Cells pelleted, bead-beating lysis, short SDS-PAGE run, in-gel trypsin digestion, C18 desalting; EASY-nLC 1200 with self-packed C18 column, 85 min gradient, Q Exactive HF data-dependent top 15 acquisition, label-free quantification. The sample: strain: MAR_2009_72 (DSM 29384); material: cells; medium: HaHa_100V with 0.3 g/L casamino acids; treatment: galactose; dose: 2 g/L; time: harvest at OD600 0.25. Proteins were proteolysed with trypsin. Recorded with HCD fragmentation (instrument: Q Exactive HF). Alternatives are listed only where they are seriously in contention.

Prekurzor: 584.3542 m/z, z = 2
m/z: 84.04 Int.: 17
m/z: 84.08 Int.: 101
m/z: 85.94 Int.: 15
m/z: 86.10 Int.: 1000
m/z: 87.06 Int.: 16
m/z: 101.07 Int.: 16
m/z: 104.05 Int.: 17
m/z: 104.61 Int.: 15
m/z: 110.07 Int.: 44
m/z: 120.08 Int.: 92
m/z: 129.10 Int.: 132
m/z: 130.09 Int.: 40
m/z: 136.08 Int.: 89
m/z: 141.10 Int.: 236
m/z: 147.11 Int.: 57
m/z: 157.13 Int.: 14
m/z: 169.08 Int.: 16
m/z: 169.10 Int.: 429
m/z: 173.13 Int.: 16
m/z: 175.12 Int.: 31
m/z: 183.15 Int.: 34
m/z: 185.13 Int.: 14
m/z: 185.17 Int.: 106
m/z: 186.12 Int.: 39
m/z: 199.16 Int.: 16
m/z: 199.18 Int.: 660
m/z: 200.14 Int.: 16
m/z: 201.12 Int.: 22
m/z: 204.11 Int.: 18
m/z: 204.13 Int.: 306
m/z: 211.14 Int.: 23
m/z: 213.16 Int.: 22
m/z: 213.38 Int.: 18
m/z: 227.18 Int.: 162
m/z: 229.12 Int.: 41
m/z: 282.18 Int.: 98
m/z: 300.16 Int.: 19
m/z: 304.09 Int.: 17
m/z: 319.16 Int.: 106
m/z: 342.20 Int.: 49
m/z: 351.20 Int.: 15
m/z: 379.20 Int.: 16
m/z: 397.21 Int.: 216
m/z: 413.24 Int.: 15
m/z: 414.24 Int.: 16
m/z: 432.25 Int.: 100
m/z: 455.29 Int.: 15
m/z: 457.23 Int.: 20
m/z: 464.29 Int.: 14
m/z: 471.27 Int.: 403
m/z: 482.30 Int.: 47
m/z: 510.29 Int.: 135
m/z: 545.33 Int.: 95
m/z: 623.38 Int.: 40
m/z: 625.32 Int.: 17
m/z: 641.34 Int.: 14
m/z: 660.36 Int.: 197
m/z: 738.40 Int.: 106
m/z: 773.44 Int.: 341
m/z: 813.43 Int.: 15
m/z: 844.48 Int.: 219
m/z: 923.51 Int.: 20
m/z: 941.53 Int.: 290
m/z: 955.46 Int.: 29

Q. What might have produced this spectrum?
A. IIPAIDIIDGK [secure]

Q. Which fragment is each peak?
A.
147.11,y1 +K
204.13,y2 +G
319.16,y3 +D
432.25,y4 +I
545.33,y5 +I
660.36,y6 +D
773.44,y7 +I
844.48,y8 +A
941.53,y9 +P
471.27,y9²⁺
227.18,b2 +II
623.38,b6
129.10,y1-H2O
130.09,y1-NH3
186.12,y2-H2O
414.24,y4-H2O
923.51,y9-H2O
199.18,a2
141.10,int. PA-CO
157.13,int. AI-CO
169.10,int. PA
183.15,int. IP-CO
185.13,int. AI
201.12,int. ID-CO
211.14,int. IP
229.12,int. ID
282.18,int. IPA
300.16,int. AID
342.20,int. IDI
397.21,int. PAID
413.24,int. AIDI
455.29,int. IDII
457.23,int. DIID
510.29,int. PAIDI
84.08,imm. K-NH3
86.10,imm. L/I